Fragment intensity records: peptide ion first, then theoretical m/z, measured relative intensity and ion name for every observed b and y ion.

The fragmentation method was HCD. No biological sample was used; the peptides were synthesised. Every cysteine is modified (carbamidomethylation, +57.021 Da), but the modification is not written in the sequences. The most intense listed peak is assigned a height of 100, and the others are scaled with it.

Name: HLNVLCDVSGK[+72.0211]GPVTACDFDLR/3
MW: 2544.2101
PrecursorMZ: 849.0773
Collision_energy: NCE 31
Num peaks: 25
175.119 38 y1
251.150 19 b2
288.203 100 y2
365.193 21 b3
403.230 9 y3
464.262 35 b4
548.266 2 b10++
548.758 7 y9++
550.298 19 y4
577.346 28 b5
625.795 17 y11++
665.325 14 y5
676.835 8 b12++
725.361 1 b13++
725.853 1 y12++
754.364 2 y13++
852.403 4 b7
951.472 1 b8
1095.525 41 b10
1193.562 1 y10
1250.583 54 y11
1295.641 1 b11
1352.663 23 b12
1449.715 1 b13
1507.721 4 y13

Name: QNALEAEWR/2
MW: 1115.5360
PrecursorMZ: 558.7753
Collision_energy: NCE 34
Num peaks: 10
175.119 99 y1
243.109 21 b2
314.146 12 b3
361.198 65 y2
490.241 14 y3
561.278 80 y4
690.321 100 y5
803.405 55 y6
874.442 64 y7
988.485 19 y8

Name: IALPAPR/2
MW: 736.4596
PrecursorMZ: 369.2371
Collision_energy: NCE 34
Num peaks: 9
175.119 21 y1
185.128 42 b2
220.634 19 y4++
272.172 20 y2
298.213 1 b3
343.209 11 y3
440.262 100 y4
553.346 20 y5
624.383 24 y6